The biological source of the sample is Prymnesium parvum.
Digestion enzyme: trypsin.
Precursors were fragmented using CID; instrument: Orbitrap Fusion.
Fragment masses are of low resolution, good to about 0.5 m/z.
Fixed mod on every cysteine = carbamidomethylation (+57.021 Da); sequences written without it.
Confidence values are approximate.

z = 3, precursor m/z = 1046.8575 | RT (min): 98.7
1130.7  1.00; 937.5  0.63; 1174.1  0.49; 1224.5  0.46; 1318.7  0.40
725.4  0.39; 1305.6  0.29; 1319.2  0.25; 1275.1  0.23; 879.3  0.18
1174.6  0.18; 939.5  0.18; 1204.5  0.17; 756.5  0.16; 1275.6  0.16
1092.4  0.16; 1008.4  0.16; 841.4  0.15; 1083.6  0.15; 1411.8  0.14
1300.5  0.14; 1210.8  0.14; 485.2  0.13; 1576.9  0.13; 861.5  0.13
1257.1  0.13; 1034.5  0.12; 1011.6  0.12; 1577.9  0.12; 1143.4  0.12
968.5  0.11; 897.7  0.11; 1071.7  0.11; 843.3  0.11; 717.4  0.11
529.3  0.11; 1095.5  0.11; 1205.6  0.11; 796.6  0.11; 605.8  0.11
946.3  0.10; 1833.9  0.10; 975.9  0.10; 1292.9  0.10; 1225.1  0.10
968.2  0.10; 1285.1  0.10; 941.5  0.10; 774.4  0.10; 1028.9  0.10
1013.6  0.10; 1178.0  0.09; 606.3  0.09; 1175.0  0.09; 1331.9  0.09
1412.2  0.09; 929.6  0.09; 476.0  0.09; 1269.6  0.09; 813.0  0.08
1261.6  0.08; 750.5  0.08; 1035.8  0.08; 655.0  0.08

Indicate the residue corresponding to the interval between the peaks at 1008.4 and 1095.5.
The difference is 87.1, which corresponds to serine (S), residue mass 87.0.

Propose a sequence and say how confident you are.
AASSWSTTSPIDGPVFTKPLSAPDPVPEAGR - near certain, 99%

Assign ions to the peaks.
y22²⁺: 1130.7
y9: 937.5
y23²⁺: 1174.1
y24²⁺: 1224.5
y26²⁺: 1318.7
y7: 725.4
y13: 1305.6
y25²⁺: 1275.1
b9: 879.3
y18²⁺: 939.5
b12: 1204.5
y10: 1008.4
y16²⁺: 841.4
y27²⁺: 1411.8
b5-H2O: 485.2
y14²⁺: 717.4
y5: 529.3
y11: 1095.5
b12 13C: 1205.6
b18: 1833.9
y19²⁺: 968.2
b20-H2O²⁺: 1013.6
b13: 1261.6

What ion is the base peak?
At m/z 1130.7 the ion is y22²⁺, which denotes the last 22 residues (PIDGPVFTKPLSAPDPVPEAGR), charge 2+.

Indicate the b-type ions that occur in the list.
b9, b12, b13 and b18.

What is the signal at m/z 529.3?
Ion: y5. m/z: 529.3. Corresponds to the last 5 residues (PEAGR), charge 1+.